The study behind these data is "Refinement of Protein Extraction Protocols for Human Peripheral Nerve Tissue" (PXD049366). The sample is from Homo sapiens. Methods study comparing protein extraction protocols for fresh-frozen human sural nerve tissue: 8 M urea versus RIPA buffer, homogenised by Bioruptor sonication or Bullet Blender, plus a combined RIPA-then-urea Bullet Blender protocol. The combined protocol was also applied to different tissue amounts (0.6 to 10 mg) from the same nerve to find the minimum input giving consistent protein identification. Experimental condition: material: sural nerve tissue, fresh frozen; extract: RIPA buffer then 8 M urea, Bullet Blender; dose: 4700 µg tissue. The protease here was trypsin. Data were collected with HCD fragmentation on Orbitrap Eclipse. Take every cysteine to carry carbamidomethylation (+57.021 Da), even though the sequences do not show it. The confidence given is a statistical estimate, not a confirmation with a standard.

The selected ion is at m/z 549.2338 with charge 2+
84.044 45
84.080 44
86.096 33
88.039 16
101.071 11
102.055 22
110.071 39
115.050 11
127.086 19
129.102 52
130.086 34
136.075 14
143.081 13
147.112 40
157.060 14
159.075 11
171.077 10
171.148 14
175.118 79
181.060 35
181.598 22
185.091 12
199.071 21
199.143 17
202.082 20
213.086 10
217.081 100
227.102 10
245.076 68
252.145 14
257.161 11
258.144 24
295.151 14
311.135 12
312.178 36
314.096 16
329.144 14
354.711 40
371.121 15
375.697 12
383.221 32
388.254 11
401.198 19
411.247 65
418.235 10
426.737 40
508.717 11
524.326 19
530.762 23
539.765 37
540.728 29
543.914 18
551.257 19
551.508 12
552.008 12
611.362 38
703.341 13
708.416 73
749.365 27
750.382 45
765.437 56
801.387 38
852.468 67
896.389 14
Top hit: SNM[Oxidation]DDMLQK
Probability: 40%
Other possibilities: SNMDDM[Oxidation]LQK (prob. 30%)
Positional isomers that this scan does not fully resolve.
Measured neutral mass: 1096.453 Da
Fragment assignments under the best match: 84.044: Imm-Q-NH3 | 84.080: Imm-K-NH3 | 86.096: Imm-L/I | 88.039: Imm-D | 101.071: Imm-Q | 129.102: y1-H2O | 130.086: y1-NH3 | 147.112: y1 | 202.082: b2 | 257.161: y2-H2O | 258.144: y2-NH3 | 388.254: y3 | 896.389: y7